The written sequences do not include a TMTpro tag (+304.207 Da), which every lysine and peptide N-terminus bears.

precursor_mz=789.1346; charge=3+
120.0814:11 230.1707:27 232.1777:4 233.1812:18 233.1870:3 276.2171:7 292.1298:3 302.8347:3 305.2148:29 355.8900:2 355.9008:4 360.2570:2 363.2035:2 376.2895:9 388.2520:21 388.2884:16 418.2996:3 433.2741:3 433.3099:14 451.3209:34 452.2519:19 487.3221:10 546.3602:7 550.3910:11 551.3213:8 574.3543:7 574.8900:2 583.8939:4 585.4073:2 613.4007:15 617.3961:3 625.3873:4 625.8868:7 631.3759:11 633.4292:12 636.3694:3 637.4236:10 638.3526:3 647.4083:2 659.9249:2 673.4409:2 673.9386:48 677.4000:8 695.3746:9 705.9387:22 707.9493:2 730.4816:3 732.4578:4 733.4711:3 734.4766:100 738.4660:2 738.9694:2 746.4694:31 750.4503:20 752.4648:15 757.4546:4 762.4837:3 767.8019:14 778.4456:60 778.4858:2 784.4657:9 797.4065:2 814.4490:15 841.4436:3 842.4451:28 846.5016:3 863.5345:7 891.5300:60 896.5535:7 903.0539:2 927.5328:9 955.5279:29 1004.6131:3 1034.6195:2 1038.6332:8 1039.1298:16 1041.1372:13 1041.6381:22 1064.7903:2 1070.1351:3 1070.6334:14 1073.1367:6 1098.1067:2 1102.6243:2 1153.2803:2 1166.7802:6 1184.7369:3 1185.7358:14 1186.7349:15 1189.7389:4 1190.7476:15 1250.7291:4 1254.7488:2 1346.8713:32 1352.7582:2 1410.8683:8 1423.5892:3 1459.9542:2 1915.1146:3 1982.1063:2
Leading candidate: M[Oxidation]VSGFIPM[Oxidation]KPSVK
Confidence: firm, 99%
Calculated mass: 2364.3731 Da; Backbone bonds with an ion: 11 of 12; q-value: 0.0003; From protein: Pregnancy zone protein (Pzp, Q61838); Residues: 1404-1416; Organism: Mus musculus; Observed mass: 2364.382 Da
Interpreted peaks: y(1) = 451.3209, y(2) = 550.3910, y(3) = 637.4236, y(4) = 734.4766, y(5) = 1166.7802, y(5)^2 = 583.8939, y(7) = 1410.8683, y(7)^2 = 705.9387, y(8)^2 = 762.4837, b(1) = 452.2519, b(2) = 551.3213, b(3) = 638.3526, b(4) = 695.3746, b(5) = 842.4451, b(6) = 955.5279, y(1)-H2O = 433.3099, y(5)-H2O^2 = 574.8900, y(7)-CH4SO = 1346.8713, y(7)-CH4SO^2 = 673.9386, y(8)-CH4SO = 1459.9542, y(8)-CH4SO^2 = 730.4816, b(2)-CH4SO = 487.3221, b(3)-CH4SO = 574.3543, b(4)-CH4SO = 631.3759, b(5)-CH4SO = 778.4456, b(6)-CH4SO = 891.5300, a(5) = 814.4490, a(6) = 927.5328, parent-CH4SO^3 = 767.8019, internal SGF = 292.1298, internal KPS = 617.3961, internal PM[Oxidation]K = 677.4000, F immonium = 120.0814, tag ion = 305.2148

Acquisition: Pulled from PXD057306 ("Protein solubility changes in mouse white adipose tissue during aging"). The sample originates from Mus musculus. The sample: run type: fraction series; material: white adipose tissue; fraction: basic pH reverse phase fraction 40. The protease used was trypsin. Fragmentation: HCD; instrument: Q Exactive HF.